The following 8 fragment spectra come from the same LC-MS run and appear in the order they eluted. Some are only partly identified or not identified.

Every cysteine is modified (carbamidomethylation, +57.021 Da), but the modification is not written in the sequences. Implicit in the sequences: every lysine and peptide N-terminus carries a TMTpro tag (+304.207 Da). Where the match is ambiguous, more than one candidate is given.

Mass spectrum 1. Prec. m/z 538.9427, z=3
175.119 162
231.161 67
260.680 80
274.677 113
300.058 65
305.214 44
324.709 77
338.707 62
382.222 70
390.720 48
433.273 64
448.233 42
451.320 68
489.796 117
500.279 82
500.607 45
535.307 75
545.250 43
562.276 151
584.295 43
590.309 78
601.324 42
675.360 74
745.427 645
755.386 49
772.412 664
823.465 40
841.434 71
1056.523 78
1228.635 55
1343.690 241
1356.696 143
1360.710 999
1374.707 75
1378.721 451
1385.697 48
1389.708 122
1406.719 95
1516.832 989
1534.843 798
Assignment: RSQS(+79.97)PINCIR
Match probability: 0.99
Ion assignments: 175.119 [y_1]; 448.233 [y_3]; 562.276 [y_4]; 675.360 [y_5]; 772.412 [y_6]; 231.161 [b_1++]; 274.677 [b_2++]; 338.707 [b_3++]; 584.295 [b_7++]; 545.250 [y_4-NH3]; 755.386 [y_6-NH3]; 841.434 [y_7-H3PO4]; 1056.523 [y_9-H3PO4]; 745.427 [b_4-H3PO4]; 535.307 [b_7-H3PO4++]; 305.214 [cleaved tag]

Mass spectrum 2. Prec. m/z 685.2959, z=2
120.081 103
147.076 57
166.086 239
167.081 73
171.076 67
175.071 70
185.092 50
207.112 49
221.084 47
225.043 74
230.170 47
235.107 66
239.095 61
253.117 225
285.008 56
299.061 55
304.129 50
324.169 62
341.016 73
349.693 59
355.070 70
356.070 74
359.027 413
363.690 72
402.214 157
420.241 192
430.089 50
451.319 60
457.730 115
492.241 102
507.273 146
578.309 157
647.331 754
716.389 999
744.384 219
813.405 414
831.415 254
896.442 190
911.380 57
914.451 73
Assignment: DSAS(+79.97)PSTSSF
Match probability: 0.99
Ion assignments: 166.086 [y_1]; 253.117 [y_2]; 420.241 [b_1]; 507.273 [b_2]; 578.309 [b_3]; 235.107 [y_2-H2O]; 647.331 [b_4-H3PO4]; 744.384 [b_5-H3PO4]; 831.415 [b_6-H3PO4]; 911.380 [b_6-H2O]; 120.081 [F immonium]

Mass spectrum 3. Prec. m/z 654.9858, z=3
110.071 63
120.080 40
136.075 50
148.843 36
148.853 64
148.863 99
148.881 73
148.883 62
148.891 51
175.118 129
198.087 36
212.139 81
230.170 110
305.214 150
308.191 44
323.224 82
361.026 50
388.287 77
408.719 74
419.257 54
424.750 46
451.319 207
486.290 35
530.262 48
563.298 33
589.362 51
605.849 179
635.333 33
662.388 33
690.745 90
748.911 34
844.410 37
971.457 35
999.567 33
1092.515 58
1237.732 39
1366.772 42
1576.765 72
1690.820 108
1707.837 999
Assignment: NLGFS(+79.97)AGDREENIR with an M+1 precursor
Match probability: 0.90
Ion assignments: 175.118 [y_1]; 408.719 [y_6++]; 530.262 [y_9++]; 419.257 [b_1]; 589.362 [b_3]; 971.457 [y_8-NH3]; 1576.765 [b_12-H3PO4]; 120.080 [F immonium]; 305.214 [cleaved tag]

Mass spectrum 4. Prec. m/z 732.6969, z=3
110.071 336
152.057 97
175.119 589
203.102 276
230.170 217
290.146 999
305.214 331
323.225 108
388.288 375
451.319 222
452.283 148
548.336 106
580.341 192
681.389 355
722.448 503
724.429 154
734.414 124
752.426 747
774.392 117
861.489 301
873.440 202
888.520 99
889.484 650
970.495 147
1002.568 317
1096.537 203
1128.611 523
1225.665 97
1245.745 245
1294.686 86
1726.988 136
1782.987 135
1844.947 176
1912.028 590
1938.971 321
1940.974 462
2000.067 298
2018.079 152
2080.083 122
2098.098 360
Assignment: MERHPAS(+79.97)ASSRQELGR
Match probability: 0.30
Other possibilities: M(+15.99)PRGGS(+79.97)LESDGCPK with an M+1 precursor (0.10); M(+15.99)PRGGSLES(+79.97)DGCPK with an M+1 precursor (0.05)
Ion assignments for the first candidate: 175.119 [y_1]; 110.071 [H immonium]; 305.214 [cleaved tag]

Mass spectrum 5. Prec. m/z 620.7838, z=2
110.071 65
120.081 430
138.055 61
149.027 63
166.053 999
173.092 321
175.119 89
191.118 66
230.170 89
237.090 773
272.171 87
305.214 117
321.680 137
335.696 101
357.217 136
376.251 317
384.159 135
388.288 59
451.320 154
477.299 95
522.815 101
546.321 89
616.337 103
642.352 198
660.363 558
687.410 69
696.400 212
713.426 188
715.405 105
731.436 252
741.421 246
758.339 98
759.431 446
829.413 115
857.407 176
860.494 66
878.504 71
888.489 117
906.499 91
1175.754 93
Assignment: ATS(+79.97)NVFAM(+15.99)
Match probability: 0.98
Ion assignments: 166.053 [y_1]; 237.090 [y_2]; 384.159 [y_3]; 376.251 [b_1]; 477.299 [b_2]; 758.339 [b_4]; 857.407 [b_5]; 173.092 [y_2-CH4SO]; 546.321 [b_3-H3PO4]; 660.363 [b_4-H3PO4]; 759.431 [b_5-H3PO4]; 906.499 [b_6-H3PO4]; 829.413 [a_5]; 120.081 [F immonium]; 305.214 [cleaved tag]

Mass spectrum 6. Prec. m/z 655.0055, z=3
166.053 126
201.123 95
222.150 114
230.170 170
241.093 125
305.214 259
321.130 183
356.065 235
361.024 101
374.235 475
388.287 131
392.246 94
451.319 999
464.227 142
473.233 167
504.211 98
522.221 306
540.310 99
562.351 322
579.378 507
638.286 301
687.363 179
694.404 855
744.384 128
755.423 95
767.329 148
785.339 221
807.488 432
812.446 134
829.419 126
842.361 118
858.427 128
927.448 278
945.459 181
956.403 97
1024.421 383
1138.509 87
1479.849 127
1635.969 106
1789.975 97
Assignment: S(+79.97)PSEGNSLLDQK
Match probability: 0.95
Ion assignments: 451.319 [y_1]; 579.378 [y_2]; 694.404 [y_3]; 807.488 [y_4]; 785.339 [b_4]; 842.361 [b_5]; 956.403 [b_6]; 562.351 [y_2-NH3]; 638.286 [b_3-H2O]; 687.363 [b_4-H3PO4]; 767.329 [b_4-H2O]; 744.384 [b_5-H3PO4]; 858.427 [b_6-H3PO4]; 945.459 [b_7-H3PO4]; 1138.509 [b_8-H2O]; 201.123 [SL internal]; 305.214 [cleaved tag]

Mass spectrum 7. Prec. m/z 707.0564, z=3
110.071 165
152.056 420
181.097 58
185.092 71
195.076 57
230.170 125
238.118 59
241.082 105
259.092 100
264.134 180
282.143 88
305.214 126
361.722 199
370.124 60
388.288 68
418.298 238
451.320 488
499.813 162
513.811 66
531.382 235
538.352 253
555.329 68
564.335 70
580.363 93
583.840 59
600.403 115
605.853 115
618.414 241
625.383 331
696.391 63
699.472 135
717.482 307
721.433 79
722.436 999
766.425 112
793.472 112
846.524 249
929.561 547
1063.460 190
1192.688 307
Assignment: IISVET(+79.97)PTTAPSSK
Match probability: 0.98
Ion assignments: 451.320 [y_1]; 538.352 [y_2]; 625.383 [y_3]; 722.436 [y_4]; 361.722 [y_4++]; 793.472 [y_5]; 418.298 [b_1]; 531.382 [b_2]; 618.414 [b_3]; 717.482 [b_4]; 846.524 [b_5]; 600.403 [b_3-H2O]; 699.472 [b_4-H2O]; 929.561 [b_6-H3PO4]; 185.092 [PS internal]; 305.214 [cleaved tag]

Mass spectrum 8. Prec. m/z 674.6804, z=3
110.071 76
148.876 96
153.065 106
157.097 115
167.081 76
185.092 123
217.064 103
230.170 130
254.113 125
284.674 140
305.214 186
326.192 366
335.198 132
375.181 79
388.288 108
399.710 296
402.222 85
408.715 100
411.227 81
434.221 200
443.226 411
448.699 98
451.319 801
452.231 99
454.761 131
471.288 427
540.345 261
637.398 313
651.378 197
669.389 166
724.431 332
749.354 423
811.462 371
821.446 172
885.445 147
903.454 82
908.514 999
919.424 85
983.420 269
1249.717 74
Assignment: PS(+79.97)PTM(+15.99)SLPSSWK
Match probability: 0.99
Ion assignments: 451.319 [y_1]; 637.398 [y_2]; 724.431 [y_3]; 811.462 [y_4]; 908.514 [y_5]; 454.761 [y_5++]; 471.288 [b_2-H3PO4]; 669.389 [b_4-H3PO4]; 749.354 [b_4-H2O]; 903.454 [b_6-H3PO4]; 983.420 [b_6-H2O]; 157.097 [PS-CO internal]; 167.081 [PS-H2O internal]; 185.092 [PS internal]; 305.214 [cleaved tag]

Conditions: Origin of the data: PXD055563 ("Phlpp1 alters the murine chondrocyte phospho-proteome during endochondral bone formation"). Sampled organism(s): Mus musculus. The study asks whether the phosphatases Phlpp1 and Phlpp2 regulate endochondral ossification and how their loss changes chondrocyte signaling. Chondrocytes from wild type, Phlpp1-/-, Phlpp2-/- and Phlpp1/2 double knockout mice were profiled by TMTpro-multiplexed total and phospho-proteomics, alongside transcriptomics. Sample details: material: chondrocytes; extract: phosphopeptide enriched (Fe-NTA); fraction: 04. Proteins were proteolysed with trypsin. Mass spectrometer: Orbitrap Fusion Lumos.